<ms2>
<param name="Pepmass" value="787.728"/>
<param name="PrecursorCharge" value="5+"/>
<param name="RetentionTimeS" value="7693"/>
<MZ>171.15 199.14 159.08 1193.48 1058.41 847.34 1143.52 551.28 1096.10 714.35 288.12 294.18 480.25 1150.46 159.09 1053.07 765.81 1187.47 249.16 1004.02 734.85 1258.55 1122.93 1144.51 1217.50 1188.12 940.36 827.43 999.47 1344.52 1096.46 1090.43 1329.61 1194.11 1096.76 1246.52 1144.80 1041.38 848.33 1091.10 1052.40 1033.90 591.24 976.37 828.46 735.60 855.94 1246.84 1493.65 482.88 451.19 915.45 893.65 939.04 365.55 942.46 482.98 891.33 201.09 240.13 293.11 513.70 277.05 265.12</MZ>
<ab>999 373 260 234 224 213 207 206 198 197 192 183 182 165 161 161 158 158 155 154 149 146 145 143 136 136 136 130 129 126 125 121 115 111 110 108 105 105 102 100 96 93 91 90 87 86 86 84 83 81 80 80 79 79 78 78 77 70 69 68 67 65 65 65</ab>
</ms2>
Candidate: no reliable match

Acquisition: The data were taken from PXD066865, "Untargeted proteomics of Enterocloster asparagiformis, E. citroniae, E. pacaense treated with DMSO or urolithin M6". Conditions of this sample: material: cell lysate; treatment: vehicle (DMSO); time: 4 h. Cleavage enzyme: trypsin. Instrument | Orbitrap Fusion.